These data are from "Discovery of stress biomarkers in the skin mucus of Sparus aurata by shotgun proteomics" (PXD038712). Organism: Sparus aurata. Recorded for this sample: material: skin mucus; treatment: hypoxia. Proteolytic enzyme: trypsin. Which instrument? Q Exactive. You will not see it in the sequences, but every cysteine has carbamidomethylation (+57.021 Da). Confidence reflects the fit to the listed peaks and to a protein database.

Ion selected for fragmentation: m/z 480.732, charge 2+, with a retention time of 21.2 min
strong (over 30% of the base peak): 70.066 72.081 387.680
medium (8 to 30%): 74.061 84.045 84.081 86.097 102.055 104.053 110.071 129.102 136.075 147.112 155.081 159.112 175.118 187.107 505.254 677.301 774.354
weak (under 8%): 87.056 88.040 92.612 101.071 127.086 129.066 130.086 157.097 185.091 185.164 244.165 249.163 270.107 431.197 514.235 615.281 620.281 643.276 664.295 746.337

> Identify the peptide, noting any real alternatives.
VSPGDCAVR
Est. probability: 0.99
Next best: none found

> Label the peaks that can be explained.
70.066 = immonium P, 72.081 = immonium V, 88.040 = immonium D, 127.086 = internal PG-CO, 155.081 = internal PG, 157.097 = internal SP-CO, 159.112 = a2, 175.118 = y1, 185.091 = internal SP, 187.107 = b2, 270.107 = internal PGD, 387.680 = y7(2+), 431.197 = y8(2+), 505.254 = y4, 620.281 = y5, 677.301 = y6, 774.354 = y7

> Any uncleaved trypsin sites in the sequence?
No missed sites.

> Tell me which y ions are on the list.
y1, y4, y5, y6, y7 and y8.

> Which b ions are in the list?
b2.

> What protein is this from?
Betaine-homocysteine methyltransferase (LOC115592654, A0A671VFF0), residues 231 to 239 (shared; other genes: 1).